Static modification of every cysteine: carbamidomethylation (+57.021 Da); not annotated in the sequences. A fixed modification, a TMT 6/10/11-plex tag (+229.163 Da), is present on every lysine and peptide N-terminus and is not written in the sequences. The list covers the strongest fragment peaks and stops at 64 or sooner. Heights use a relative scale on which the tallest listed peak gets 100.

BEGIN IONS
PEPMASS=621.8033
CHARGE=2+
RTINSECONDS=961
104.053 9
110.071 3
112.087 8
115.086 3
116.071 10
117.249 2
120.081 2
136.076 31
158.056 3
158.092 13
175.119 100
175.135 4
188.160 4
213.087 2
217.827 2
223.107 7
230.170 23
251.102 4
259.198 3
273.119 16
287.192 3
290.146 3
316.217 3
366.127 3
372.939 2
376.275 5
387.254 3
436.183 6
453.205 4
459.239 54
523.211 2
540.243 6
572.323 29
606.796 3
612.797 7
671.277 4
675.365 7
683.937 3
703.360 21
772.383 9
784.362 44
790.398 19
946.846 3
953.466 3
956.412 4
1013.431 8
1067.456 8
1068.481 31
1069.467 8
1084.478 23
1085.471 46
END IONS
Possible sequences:
1. GGDLMSYDR 99%
PTMs: only the fixed ones | Precursor mass error: +0.6 ppm | Cleavages seen: 7 of 8 | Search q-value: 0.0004 | Residues the ladder does not order: G2-D3
Matched peaks: 104.053 [Imm-M], 112.087 [Imm-R-NH3], 136.076 [Imm-Y], 158.092 [y1-NH3], 175.119 [y1], 223.107 [int SY-CO], 230.170 [tag ion], 251.102 [int SY], 259.198 [a1], 273.119 [y2-NH3], 287.192 [b1], 290.146 [y2], 316.217 [a2], 366.127 [int SYD], 436.183 [y3-NH3], 453.205 [y3], 459.239 [b3], 523.211 [y4-NH3], 540.243 [y4], 572.323 [b4], 612.797 [precursor-H2O^2], 671.277 [y5], 675.365 [a5], 703.360 [b5], 772.383 [b6-H2O], 784.362 [y6], 790.398 [b6], 953.466 [b7], 956.412 [y8], 1068.481 [b8]

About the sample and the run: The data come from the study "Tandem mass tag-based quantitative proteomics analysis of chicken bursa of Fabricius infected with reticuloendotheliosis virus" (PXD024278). The specimen is from Gallus gallus. The sample: strain: specific-pathogen-free chicken; material: bursa of Fabricius; fraction: 5. Digestion enzyme: trypsin. Fragmentation was carried out by HCD, with Q Exactive Plus as the instrument.